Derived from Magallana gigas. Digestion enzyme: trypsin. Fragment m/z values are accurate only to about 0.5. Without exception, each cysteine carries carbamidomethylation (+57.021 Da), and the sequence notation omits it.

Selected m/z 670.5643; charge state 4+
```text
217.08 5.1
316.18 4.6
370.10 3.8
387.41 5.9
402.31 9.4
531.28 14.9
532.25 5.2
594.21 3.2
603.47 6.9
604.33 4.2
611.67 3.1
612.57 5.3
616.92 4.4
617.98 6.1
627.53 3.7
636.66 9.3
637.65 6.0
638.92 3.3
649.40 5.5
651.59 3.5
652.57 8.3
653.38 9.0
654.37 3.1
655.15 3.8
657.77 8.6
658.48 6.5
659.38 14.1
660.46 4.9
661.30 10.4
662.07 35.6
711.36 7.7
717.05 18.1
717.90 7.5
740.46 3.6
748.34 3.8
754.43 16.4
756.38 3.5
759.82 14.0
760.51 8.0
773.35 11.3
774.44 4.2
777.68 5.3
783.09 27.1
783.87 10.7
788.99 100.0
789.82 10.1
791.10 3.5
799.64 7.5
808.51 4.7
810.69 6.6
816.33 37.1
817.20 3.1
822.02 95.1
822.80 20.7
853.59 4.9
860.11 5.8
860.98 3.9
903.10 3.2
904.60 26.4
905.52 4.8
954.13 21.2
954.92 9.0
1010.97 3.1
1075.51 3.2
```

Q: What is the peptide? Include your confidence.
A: TDVSEDKFCYSKPSYVNQENIR
Confidence: confident, 99%
Other candidates: nothing close

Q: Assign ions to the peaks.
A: y19^3+ (788.99), y20^3+ (822.02), b15^2+ (904.60), b16^2+ (954.13), y17^3+ or b18^3+ (717.05), y4 (531.28), y5 (659.38), y18^3+ (759.82), y6 (773.35), y3 (402.31), b16^3+ (636.66), b11-H2O^2+ (657.77), y13^2+ (799.64), b2 (217.08), y5 isotope (660.46), b3 (316.18), y6 isotope (774.44), y6-NH3 (756.38), b17^2+ (1010.97)

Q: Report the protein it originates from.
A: VWFA and cache domain-containing protein 1 (CGI_10013134, K1Q5Q0), residues 118 to 139 (other genes whose proteins hold it: 2).